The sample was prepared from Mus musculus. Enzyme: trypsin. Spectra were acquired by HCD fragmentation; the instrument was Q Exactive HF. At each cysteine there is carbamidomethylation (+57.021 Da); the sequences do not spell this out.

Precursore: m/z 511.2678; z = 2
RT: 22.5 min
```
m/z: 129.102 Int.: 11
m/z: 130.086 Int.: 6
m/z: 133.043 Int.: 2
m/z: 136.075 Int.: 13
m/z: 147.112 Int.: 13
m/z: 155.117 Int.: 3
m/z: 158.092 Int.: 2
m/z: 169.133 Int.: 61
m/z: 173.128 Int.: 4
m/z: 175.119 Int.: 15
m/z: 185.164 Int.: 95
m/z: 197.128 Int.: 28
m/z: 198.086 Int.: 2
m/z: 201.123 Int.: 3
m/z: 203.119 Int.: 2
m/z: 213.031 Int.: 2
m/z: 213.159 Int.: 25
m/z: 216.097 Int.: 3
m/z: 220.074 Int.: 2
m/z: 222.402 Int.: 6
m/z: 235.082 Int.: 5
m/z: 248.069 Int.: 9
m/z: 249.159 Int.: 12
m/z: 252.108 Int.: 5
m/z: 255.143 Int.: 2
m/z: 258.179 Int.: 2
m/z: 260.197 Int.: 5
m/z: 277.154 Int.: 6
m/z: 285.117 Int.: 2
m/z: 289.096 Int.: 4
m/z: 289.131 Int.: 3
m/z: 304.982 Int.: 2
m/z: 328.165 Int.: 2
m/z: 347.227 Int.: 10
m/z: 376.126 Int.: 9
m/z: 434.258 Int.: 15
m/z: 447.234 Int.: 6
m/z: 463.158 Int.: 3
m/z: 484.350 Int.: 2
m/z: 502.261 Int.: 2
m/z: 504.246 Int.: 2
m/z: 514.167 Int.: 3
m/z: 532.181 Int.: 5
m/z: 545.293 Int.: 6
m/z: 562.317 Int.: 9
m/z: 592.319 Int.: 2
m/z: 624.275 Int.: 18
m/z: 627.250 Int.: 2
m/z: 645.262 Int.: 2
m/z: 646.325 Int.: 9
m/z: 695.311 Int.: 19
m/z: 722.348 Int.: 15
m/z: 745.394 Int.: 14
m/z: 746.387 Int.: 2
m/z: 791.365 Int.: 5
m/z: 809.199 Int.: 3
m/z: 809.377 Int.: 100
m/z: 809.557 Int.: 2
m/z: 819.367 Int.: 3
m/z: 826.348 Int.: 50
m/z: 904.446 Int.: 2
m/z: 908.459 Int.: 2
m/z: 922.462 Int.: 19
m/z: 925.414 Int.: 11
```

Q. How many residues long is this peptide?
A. Residues: 9.

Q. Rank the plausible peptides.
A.
#1 VLSCQSSLK	99%

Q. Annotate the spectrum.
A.
- 809.377: y7+
- 185.164: a2+
- 213.159: b2+
- 922.462: y8+
- 722.348: y6+
- 434.258: y4+
- 147.112: y1+
- 129.102: y1-H2O+
- 347.227: y3+
- 248.069: internal SC
- 562.317: y5+
- 376.126: internal SCQ
- 545.293: y5-NH3+
- 130.086: y1-NH3+
- 791.365: y7-H2O+
- 260.197: y2+
- 173.128: internal LS-CO
- 289.096: internal CQ
- 216.097: internal QS
- 463.158: internal SCQS
- 201.123: internal LS
- 904.446: y8-H2O+
- 133.043: imm. C(cam)
- 220.074: internal SC-CO
- 502.261: prec-H2O++
- 198.086: internal QS-H2O

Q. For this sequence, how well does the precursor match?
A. Compared with the calculated m/z (511.2710), the error amounts to -6.2 ppm.